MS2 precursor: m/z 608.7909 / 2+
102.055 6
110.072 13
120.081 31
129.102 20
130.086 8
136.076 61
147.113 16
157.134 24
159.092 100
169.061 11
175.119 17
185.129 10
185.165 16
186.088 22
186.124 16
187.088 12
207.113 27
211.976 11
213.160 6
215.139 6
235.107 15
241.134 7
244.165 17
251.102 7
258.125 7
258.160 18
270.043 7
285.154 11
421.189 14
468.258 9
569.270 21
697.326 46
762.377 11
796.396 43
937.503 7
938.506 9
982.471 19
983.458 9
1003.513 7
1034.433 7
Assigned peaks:
136.08	immonium Y
159.09	immonium W
175.12	y1
207.11	a2
235.11	b2
251.10	internal-SY
258.13	internal-AW
421.19	b3
569.27	y5
697.33	y6
796.40	y7
982.47	y8
Sequences that fit:
1. YAWVQSYGSR [0.99]
Monoisotopic mass: 1215.5673 Da; Error: -0.0 ppm; Bond coverage: 5 of 9; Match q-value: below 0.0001; Protein: 5-methyltetrahydropteroyltriglutamate--homocysteine methyltransferase (metE, P80877); Residues: 510-519; Order taken from the database: Y1-A2, S6-S9

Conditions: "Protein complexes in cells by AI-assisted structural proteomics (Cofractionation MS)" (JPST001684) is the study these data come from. Organism: Bacillus subtilis subsp. subtilis str. 168. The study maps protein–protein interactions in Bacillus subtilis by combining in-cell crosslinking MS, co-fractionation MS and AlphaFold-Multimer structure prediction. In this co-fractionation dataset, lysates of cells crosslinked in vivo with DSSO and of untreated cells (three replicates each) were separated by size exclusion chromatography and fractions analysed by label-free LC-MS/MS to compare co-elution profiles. Cleaved with trypsin. Measurements were performed with Q Exactive as the instrument.